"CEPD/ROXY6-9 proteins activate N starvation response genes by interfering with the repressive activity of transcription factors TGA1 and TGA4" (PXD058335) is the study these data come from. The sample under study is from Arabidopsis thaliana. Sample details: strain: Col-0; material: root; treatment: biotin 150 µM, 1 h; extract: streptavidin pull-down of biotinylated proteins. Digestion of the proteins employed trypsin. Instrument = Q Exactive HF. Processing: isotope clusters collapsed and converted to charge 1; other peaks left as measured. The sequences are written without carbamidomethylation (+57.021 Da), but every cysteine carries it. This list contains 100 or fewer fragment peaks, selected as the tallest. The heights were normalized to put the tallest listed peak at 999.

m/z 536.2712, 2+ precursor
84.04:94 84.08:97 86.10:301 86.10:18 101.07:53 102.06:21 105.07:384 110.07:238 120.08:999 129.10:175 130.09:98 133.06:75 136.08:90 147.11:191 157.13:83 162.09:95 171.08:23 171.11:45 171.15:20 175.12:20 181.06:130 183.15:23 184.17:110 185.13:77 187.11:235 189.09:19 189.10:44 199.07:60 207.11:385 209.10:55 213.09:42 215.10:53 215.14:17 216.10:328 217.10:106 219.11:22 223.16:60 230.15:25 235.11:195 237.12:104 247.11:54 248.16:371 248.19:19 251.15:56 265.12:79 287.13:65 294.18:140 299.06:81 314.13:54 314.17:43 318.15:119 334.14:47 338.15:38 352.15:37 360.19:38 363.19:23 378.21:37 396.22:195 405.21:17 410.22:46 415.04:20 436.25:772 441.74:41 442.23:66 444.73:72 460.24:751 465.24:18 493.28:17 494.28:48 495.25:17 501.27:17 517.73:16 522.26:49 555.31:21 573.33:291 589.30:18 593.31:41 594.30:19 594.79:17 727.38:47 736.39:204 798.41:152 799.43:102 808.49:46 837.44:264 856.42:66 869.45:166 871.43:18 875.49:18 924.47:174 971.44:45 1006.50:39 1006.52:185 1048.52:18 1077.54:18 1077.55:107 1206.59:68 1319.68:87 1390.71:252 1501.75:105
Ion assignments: 147.11 y1 +K, 248.16 y2 +T, 363.19 y3 +D, 460.24 y4 +P, 573.33 y5 +L, 736.39 y6 +Y, 837.44 y7 +T, 924.47 y8 +S, 235.11 b2 +FS, 129.10 y1-H2O, 130.09 y1-NH3, 230.15 y2-H2O, 442.23 y4-H2O, 555.31 y5-H2O, 410.22 y7-H2O(2+), 217.10 b2-H2O, 318.15 b3-H2O, 207.11 a2, 171.08 int. ST-H2O, 189.09 int. ST, 213.09 int. PD, 237.12 int. TY-CO, 247.11 int. TY-H2O, 265.12 int. TY, 314.13 int. PDT, 334.14 int. STY-H2O, 352.15 int. STY, 84.08 imm(K-NH3), 86.10 imm(L/I), 120.08 imm(F), 136.08 imm(Y)
Putative peptide: FSTYLPDTK (prob. 0.99)
Modified residues: none | Theoretical neutral mass: 1070.5284 Da | Error: -0.5 ppm | Observed mass: 1070.528 Da